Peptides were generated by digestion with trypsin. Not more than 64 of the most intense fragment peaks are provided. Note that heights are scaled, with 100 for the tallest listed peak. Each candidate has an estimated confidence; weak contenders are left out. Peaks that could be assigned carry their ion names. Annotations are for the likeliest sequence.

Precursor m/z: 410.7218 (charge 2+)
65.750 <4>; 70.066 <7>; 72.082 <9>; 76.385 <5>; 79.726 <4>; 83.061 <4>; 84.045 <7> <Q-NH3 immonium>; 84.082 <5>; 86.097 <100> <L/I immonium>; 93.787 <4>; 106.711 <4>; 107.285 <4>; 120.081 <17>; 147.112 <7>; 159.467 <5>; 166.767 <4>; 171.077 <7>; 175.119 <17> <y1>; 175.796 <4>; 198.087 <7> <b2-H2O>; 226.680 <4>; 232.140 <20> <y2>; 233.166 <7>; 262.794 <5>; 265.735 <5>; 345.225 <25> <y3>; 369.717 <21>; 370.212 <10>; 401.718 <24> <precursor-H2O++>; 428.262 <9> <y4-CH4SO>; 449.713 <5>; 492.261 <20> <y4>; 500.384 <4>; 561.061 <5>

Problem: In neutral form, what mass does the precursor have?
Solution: It comes to 819.429 Da, via (m/z − 1.00728) × 2.

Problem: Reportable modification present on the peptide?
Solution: Yes. Mods: oxidation on M4.

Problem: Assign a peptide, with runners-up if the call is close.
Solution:
- QSIM(ox)LGR: fairly high, 95%

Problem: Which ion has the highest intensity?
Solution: Peak at m/z 86.097, assigned L/I immonium: the immonium ion of leucine or isoleucine.

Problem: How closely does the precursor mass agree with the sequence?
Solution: Theoretical m/z = 410.7209, thus error = +2.2 ppm.